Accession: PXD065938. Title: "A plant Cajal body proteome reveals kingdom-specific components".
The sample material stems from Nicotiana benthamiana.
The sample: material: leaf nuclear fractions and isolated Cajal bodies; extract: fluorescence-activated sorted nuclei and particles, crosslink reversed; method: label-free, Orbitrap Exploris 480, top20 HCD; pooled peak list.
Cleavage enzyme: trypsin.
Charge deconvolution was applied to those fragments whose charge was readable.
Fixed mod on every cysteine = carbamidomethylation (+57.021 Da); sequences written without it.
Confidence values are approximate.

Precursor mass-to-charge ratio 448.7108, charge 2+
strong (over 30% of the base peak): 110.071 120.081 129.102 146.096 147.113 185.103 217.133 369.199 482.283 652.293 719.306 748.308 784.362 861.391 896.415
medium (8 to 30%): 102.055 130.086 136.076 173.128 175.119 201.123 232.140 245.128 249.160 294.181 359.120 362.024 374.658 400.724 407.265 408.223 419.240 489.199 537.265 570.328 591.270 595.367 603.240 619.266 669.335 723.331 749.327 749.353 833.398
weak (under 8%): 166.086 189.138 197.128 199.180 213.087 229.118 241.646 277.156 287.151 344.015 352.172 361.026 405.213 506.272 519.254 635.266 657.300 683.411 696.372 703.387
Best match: [Delta:H(2)C(2)]-FADENFK
Chance of being right: 0.25
Precursor neutral mass: 895.407 Da
Identified fragments:
y1	147.113
y2	294.181
y3	408.223
y4	537.265
y5	652.293
y6	723.331
b2	245.128
b4	489.199
b5	603.240
y1-H2O	129.102
y1-NH3	130.086
y2-NH3	277.156
y4-H2O	519.254
y5-NH3	635.266
a1	146.096
a2	217.133
parent	896.415
DEN internal	359.120
Imm-E	102.055
Imm-F	120.081